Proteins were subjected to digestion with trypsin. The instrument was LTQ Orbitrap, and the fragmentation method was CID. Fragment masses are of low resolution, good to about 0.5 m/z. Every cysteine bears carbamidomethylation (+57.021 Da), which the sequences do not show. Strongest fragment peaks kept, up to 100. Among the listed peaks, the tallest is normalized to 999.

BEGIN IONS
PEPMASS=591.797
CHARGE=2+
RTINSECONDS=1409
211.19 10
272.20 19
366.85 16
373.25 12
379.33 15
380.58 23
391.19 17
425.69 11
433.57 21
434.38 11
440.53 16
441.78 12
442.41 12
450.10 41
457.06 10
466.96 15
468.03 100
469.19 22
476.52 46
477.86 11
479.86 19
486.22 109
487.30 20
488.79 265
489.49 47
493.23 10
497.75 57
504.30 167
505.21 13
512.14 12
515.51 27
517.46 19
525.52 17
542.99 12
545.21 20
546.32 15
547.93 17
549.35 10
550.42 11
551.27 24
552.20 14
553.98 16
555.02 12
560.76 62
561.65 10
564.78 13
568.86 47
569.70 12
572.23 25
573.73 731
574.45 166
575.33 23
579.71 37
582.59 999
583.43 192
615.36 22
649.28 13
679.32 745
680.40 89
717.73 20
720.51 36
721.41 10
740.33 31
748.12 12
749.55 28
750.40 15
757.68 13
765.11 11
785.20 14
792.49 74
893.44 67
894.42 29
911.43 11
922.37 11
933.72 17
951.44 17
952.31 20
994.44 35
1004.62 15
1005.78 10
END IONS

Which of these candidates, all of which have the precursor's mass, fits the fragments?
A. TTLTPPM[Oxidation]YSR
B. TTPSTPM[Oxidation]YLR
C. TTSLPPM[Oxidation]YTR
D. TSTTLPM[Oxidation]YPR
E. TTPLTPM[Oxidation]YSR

Option D.

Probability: 99%
Marked peaks:
ion	m/z
y5	679.32
y6	792.49
y8	994.44
y8++	497.75
b5	504.30
y8-H2O++	488.79
b5-H2O	486.22
precursor-H2O++	582.59
b5 iso1	505.21
y5 iso1	680.40